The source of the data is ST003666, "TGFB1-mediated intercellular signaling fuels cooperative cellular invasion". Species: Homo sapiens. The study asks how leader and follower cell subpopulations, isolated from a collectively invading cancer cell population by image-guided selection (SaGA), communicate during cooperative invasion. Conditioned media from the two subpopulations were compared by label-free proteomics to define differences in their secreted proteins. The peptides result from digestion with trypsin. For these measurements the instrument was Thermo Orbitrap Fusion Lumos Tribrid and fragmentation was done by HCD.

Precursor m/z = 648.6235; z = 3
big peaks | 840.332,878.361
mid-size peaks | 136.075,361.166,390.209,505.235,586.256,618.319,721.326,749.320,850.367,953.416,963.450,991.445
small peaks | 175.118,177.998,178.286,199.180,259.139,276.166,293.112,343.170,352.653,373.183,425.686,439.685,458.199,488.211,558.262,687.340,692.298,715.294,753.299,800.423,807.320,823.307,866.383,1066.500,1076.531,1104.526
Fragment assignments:
- 175.118: y1 +R
- 276.166: y2 +T
- 390.209: y3 +N
- 505.235: y4 +D
- 618.319: y5 +L
- 840.332: y6 +C[+119.0041]
- 953.416: y7 +L
- 1066.500: y8 +L
- 343.170: b3 +ADR
- 458.199: b4 +D
- 586.256: b5 +Q
- 749.320: b6 +Y
- 878.361: b7 +E
- 439.685: b7++
- 991.445: b8 +L
- 1104.526: b9 +L
- 259.139: y2-NH3
- 373.183: y3-NH3
- 488.211: y4-NH3
- 823.307: y6-NH3
- 558.262: a5
- 721.326: a6
- 850.367: a7
- 963.450: a8
- 1076.531: a9
- 293.112: int YE
- 136.075: imm(Y)
Candidate sequences:
#1 ADRDQYELLC[+119.0041]LDNTR [fairly high, 90%]
Formula: C78H126N24O30S2; Mass error: -1.4 ppm; Source protein: Serotransferrin (TF, P02787); Precursor neutral mass: 1942.849 Da; Order taken from the database: A1-R3